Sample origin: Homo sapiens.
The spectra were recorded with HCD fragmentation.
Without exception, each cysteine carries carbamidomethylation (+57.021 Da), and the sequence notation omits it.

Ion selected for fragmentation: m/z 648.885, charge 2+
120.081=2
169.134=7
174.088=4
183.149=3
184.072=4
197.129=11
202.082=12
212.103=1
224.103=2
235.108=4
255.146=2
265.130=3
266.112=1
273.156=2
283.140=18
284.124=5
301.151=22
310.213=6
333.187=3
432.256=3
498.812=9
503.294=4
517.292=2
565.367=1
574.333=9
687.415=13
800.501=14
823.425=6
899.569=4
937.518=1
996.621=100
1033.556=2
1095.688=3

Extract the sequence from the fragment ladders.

Precursor neutral mass is 1295.755 Da (m/z 648.885, charge state 2+).

y ions in order from the C-terminus, measured from water plus a proton (19.018):
y ion 333.187: +314.169 = perhaps K + W (order unknown)
y ion 432.256: +99.069 = V
y ion 503.294: +71.038 = A
y ion 574.333: +71.039 = A
y ion 687.415: +113.082 = L/I
y ion 800.501: +113.086 = L/I
y ion 899.569: +99.068 = V
y ion 996.621: +97.052 = P
y ion 1095.688: +99.067 = V
Step from the last y ion to MH+: 201.07 = perhaps N + S (order unknown)

b series | from N-terminus | start H+ (1.007):
b2 202.082: +201.075 = perhaps N + S (order unknown)
b3 301.151: +99.069 = V

Combined: [201.075 Da]VPVLLAAV[314.169 Da]. These steps give only the mass of each gap. Each L may be isoleucine.

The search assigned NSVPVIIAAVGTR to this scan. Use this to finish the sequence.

NS accounts for the 201.075 gap (calc. 201.075).
GTR accounts for the 314.169 gap (calc. 314.170).
Peptide mass: 1295.756 Da (calculated).

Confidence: 0.99
What each peak is: 996.621 -> y10, 301.151 -> b3, 283.140 -> b3-18, 800.501 -> y8, 687.415 -> y7, 202.082 -> b2, 197.129 -> VP internal, 574.333 -> y6, 498.812 -> y10^2+, 169.134 -> VP-28 internal, 310.213 -> PVI internal, 284.124 -> b3-17, 899.569 -> y9, 503.294 -> y5, 184.072 -> b2-18, 174.088 -> a2, 1095.688 -> y11, 333.187 -> y3, 432.256 -> y4, 273.156 -> a3, 565.367 -> PVIIAA internal